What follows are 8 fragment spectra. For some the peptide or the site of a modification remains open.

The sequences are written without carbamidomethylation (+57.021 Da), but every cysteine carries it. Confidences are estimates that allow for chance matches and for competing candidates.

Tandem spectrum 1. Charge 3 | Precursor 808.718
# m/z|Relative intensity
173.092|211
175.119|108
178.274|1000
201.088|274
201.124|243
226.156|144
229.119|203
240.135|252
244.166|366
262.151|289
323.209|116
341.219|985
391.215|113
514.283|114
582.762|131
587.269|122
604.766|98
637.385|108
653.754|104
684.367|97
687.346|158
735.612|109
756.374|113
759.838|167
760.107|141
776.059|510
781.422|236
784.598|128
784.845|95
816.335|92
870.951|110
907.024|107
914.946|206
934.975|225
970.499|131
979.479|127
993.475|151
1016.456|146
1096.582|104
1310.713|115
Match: unidentified

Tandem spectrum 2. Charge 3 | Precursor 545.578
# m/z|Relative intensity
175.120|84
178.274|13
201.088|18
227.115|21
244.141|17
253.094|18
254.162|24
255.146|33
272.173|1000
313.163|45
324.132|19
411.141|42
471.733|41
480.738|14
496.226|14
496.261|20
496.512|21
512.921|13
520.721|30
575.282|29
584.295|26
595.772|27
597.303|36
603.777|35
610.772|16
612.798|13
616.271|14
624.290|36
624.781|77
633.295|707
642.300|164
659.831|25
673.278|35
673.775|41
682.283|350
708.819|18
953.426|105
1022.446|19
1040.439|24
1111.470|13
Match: SRS[Phospho]PNRFDAHDPR
Confidence: firm
Residues the ladder does not order: S1-R2, P4-D8, H10-D11
Ion assignments:
* 175.120 = y1
* 227.115 = b2-NH3
* 244.141 = b2
* 253.094 = int(HD)
* 254.162 = y2-H2O
* 255.146 = y2-NH3
* 272.173 = y2
* 313.163 = b3-H3PO4
* 324.132 = int(DAH)
* 411.141 = b3
* 471.733 = b8-H3PO4++
* 512.921 = p-H3PO4+++
* 520.721 = b8++
* 612.798 = y10++
* 633.295 = b11-H3PO4++
* 673.278 = b11-H2O++
* 673.775 = b11-NH3++
* 682.283 = b11++
* 1040.439 = b8
* 1111.470 = b9

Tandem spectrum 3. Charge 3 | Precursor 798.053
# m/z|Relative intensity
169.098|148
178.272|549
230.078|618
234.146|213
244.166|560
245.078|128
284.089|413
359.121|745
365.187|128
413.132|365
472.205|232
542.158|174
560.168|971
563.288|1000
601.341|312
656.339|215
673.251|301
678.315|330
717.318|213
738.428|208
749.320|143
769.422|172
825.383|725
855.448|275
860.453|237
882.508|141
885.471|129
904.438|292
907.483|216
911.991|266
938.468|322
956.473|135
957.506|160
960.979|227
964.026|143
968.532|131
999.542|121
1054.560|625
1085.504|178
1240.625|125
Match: no confident match

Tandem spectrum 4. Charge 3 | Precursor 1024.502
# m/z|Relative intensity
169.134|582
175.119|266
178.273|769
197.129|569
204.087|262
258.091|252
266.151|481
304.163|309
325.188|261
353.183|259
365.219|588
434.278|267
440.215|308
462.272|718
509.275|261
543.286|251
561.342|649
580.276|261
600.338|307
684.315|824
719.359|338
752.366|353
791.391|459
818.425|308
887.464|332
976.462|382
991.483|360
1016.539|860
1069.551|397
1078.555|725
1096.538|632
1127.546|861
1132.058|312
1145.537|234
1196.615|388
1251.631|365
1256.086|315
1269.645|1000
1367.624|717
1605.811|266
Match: unknown

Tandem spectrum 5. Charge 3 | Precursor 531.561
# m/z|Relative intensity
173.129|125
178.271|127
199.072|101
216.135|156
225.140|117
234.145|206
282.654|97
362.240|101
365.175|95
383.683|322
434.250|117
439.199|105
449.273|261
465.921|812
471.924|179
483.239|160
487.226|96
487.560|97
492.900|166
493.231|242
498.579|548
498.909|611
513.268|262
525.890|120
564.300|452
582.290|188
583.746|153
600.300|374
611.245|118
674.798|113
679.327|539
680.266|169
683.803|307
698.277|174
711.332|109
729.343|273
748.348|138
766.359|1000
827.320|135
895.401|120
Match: KSLS[Phospho]DSESDDSKSK
Confidence: fair
Not ruled out: KS[Phospho]LSDSESDDSKSK - speculative
Ion assignments for the first candidate:
* 216.135 = b2
* 225.140 = y4++
* 234.145 = y2
* 282.654 = y5++
* 362.240 = y3
* 365.175 = b7-H3PO4++
* 383.683 = y7++
* 439.199 = y8-H2O++
* 449.273 = y4
* 513.268 = b5-H3PO4
* 525.890 = p-NH3+++
* 564.300 = y5
* 583.746 = y11-H3PO4++
* 600.300 = b6-H3PO4
* 611.245 = b5
* 674.798 = b13-H3PO4++
* 679.327 = y6
* 680.266 = b12++
* 683.803 = y13-H3PO4++
* 698.277 = b6
* 729.343 = b7-H3PO4
* 748.348 = y7-H2O
* 766.359 = y7
* 827.320 = b7
* 895.401 = y8

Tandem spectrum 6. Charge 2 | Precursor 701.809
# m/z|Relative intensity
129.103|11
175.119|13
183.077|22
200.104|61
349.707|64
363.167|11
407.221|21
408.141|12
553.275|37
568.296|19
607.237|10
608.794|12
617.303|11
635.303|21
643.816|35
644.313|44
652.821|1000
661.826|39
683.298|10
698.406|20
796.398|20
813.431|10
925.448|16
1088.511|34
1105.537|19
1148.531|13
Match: AQYEDIANRS[Phospho]R
Confidence: firm
Residues the ladder does not order: A1-Q2, E4-D5, A7-S10
Ion assignments:
* 175.119 = y1
* 183.077 = b2-NH3
* 200.104 = b2
* 349.707 = y6-H3PO4++
* 363.167 = b3
* 407.221 = y7-H3PO4++
* 408.141 = int(YED)
* 553.275 = y9-H3PO4++
* 607.237 = b5
* 617.303 = y10-H3PO4++
* 652.821 = p-H3PO4++
* 683.298 = y5
* 698.406 = y6-H3PO4
* 813.431 = y7-H3PO4
* 1105.537 = y9-H3PO4

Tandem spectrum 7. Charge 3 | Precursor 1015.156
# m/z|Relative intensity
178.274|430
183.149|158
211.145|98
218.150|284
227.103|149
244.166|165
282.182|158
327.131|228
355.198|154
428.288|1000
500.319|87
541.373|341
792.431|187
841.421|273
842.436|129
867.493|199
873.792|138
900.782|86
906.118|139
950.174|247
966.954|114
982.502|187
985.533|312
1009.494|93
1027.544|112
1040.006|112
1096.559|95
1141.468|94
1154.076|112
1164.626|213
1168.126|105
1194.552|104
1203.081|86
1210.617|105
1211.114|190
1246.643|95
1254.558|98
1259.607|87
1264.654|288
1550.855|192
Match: unknown

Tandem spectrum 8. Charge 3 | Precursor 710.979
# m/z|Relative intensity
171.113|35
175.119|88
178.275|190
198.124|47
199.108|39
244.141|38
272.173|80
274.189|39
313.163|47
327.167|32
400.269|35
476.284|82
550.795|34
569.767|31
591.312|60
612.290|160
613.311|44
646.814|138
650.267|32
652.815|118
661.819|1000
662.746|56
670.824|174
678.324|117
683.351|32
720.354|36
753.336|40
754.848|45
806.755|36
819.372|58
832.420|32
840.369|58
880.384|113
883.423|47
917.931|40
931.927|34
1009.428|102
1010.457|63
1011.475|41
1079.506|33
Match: TPS[Phospho]KEEIEKECEDTSLR
Confidence: good
Not ruled out: T[Phospho]PSKEEIEKECEDTSLR - speculative
Residues the ladder does not order: T1-P2, E6-K9, T14-L16
Ion assignments for the first candidate:
* 171.113 = a2
* 175.119 = y1
* 199.108 = b2
* 476.284 = y4
* 591.312 = y5
* 678.324 = p-H3PO4+++
* 720.354 = y6
* 754.848 = y12++
* 819.372 = y13++
* 880.384 = y7
* 883.423 = y14++
* 917.931 = y15-H3PO4++
* 1009.428 = y8

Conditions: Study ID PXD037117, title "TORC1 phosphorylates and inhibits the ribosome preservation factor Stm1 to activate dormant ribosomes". The study covers Saccharomyces cerevisiae and Homo sapiens. Mass spectrometer: Orbitrap Fusion Lumos.